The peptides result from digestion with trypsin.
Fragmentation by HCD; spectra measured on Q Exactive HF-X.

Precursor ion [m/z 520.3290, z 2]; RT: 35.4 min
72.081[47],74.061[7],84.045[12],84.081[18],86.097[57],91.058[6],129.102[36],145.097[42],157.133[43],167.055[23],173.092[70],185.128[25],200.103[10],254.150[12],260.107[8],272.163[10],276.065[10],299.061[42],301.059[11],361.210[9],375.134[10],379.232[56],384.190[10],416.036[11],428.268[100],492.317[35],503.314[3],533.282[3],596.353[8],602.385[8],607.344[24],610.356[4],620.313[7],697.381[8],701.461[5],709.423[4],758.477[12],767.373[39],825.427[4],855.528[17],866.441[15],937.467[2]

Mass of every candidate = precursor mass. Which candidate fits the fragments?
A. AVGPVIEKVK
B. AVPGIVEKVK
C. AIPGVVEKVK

Answer C: AIPGVVEKVK. The b and y ion matches total 1 for A, 2 for B and 7 for C.

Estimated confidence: 0.99
Fragment ions:
* 503.314 = y4
* 602.385 = y5 +V
* 701.461 = y6 +V
* 758.477 = y7 +G
* 855.528 = y8 +P
* 428.268 = y8^2+
* 185.128 = b2 +AI
* 129.102 = y1-H2O
* 157.133 = a2
* 254.150 = int. PGV
* 610.356 = int. PGVVEK
* 72.081 = Imm-V
* 84.045 = Imm-E-H2O
* 84.081 = Imm-K-NH3
* 86.097 = Imm-L/I